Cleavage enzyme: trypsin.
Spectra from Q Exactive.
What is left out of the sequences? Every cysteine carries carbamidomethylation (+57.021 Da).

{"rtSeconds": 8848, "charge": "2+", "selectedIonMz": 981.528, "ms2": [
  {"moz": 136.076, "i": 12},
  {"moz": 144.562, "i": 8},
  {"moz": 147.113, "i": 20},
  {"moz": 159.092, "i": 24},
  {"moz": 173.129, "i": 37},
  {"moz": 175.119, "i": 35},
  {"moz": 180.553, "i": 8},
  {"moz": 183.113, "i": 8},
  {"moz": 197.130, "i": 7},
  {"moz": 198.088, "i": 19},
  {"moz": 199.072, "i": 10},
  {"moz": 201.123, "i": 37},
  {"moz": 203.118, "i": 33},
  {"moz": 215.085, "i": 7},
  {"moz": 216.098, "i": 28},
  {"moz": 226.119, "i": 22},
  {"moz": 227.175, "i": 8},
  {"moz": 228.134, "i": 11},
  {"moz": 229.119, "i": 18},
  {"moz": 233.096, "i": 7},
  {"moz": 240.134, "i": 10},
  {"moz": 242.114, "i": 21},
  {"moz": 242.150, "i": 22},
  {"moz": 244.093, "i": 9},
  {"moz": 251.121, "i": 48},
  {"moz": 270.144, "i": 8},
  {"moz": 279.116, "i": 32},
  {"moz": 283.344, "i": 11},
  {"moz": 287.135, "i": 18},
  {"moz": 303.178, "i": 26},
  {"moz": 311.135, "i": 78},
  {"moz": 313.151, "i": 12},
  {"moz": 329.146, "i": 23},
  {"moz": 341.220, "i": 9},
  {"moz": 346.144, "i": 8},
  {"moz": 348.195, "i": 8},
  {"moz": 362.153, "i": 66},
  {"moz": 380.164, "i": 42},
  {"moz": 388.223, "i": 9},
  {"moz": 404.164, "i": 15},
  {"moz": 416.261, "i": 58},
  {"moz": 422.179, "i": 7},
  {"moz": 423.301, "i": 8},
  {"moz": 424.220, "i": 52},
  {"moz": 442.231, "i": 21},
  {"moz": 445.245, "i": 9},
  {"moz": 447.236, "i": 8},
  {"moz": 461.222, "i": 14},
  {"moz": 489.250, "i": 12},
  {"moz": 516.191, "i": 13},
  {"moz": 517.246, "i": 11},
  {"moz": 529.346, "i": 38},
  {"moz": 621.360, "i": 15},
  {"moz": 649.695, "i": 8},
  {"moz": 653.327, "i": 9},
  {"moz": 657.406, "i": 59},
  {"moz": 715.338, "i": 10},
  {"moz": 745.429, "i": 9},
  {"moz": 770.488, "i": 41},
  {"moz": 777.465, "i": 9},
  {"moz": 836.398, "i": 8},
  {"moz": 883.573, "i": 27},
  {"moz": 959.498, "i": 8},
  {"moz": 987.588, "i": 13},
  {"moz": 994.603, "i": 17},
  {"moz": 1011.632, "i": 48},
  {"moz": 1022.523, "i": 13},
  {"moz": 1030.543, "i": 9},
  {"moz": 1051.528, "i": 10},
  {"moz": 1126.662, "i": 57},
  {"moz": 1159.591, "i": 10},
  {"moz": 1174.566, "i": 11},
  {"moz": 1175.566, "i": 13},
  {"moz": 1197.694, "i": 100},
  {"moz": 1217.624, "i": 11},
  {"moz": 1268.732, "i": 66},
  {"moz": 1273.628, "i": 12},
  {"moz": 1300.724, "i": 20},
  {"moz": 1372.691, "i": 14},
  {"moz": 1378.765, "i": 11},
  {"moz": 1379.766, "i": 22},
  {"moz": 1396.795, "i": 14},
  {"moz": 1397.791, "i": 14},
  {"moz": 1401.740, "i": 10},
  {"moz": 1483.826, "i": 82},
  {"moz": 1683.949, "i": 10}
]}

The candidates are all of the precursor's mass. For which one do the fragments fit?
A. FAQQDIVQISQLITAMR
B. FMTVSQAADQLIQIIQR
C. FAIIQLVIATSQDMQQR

Choose B, FMTVSQAADQLIQIIQR.

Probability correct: 99%
Peak identities: 173.129 -> int(TV-CO); 175.119 -> y1; 183.113 -> int(TV-H2O); 198.088 -> int(SQ-H2O); 201.123 -> int(TV); 215.085 -> int(MT-H2O); 216.098 -> int(SQ); 227.175 -> int(LI); 233.096 -> int(MT); 242.150 -> int(QL); 244.093 -> int(DQ); 251.121 -> a2; 279.116 -> b2; 287.135 -> int(SQA); 303.178 -> y2; 362.153 -> b3-H2O; 380.164 -> b3; 416.261 -> y3; 461.222 -> b4-H2O; 529.346 -> y4; 657.406 -> y5; 770.488 -> y6; 836.398 -> b8; 883.573 -> y7; 994.603 -> y8-NH3; 1011.632 -> y8; 1126.662 -> y9; 1174.566 -> b11-H2O; 1175.566 -> b11-H2O+i; 1197.694 -> y10; 1268.732 -> y11; 1379.766 -> y12-NH3; 1396.795 -> y12; 1397.791 -> y12+i; 1483.826 -> y13; 1683.949 -> y15